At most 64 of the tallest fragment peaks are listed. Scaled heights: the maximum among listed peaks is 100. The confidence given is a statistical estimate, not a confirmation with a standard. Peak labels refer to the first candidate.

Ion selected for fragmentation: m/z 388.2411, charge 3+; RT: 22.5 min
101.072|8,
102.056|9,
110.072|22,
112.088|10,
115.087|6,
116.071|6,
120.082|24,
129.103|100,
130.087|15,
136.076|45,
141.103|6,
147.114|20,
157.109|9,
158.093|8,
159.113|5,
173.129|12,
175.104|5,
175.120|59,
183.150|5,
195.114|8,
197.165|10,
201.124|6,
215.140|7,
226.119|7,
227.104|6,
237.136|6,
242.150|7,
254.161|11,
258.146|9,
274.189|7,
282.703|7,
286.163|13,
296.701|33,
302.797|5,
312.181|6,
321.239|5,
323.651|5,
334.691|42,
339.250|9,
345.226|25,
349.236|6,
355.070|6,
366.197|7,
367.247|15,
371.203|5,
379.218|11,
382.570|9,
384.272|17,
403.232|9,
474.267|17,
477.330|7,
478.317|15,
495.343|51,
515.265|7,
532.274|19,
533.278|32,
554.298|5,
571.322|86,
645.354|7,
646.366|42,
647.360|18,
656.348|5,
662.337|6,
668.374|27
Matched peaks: 571.32 -> y5+; 175.12 -> y1+; 495.34 -> b4+; 334.69 -> y6++; 296.70 -> b5++; 668.37 -> y6+; 345.23 -> y3+; 474.27 -> y4+; 367.25 -> b3+; 478.32 -> b4-NH3+; 286.16 -> y5++; 254.16 -> b2+; 112.09 -> immonium R-NH3; 382.57 -> prec-NH3+++; 157.11 -> y1-H2O+; 102.06 -> immonium E; 339.25 -> a3+; 158.09 -> y1-NH3+; 195.11 -> int. PP; 477.33 -> b4-H2O+; 274.19 -> y2+; 227.10 -> int. PE; 349.24 -> b3-H2O+; 237.14 -> b2-NH3+; 554.30 -> y5-NH3+
Putative peptide: RPLKPPEAVR
Probability correct: 0.99
Competing matches: none
Mods: none
Formula: C52H91N17O13
Mass error: +2.8 ppm
Backbone bonds with an ion: 8 of 9
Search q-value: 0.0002

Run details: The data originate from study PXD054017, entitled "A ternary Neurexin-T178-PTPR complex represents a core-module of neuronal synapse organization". Species in the dataset: Mus musculus and Rattus norvegicus. Protease for the digest: trypsin. Frag. method: HCD.